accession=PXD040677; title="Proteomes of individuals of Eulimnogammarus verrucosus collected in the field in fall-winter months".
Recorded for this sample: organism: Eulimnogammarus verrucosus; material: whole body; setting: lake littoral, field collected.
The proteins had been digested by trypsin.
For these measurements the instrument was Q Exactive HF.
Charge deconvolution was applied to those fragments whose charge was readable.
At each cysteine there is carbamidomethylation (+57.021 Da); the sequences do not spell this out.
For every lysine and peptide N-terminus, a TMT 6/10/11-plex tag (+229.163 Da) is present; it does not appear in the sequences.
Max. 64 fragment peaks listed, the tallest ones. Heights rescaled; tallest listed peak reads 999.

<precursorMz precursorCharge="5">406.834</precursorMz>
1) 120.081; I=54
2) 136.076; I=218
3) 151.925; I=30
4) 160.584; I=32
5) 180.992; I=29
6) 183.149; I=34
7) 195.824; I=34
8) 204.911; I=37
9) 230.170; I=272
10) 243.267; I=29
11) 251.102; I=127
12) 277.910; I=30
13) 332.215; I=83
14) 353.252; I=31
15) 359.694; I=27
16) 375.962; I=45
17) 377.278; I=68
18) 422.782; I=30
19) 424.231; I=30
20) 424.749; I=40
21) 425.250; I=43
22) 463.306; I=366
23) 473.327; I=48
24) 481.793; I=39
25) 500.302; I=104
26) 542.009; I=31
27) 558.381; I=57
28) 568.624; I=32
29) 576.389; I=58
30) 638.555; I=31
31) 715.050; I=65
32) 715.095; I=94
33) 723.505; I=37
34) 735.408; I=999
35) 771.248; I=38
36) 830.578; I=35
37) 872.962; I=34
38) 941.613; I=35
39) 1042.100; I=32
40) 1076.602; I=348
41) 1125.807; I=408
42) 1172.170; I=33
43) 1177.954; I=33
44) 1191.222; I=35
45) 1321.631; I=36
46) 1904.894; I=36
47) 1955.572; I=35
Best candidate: HRPDLLDYSQLSK
Assignment confidence: 0.90
Alternatives: none close
Mods: only the fixed ones; Calculated mass: 2029.1362 Da; Explained intensity: 58%; Bonds covered: 5 of 12; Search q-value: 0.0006; Measured neutral mass: 2029.134 Da
Peak identities: 136.076 = immonium Y, 230.170 = whole tag, 251.102 = int YS, 359.694 = b4-NH3++, 424.749 = b5++, 425.250 = b5++ M+1, 463.306 = y2+, 558.381 = y3-H2O+, 576.389 = y3+, 735.408 = b4+, 1076.602 = b7+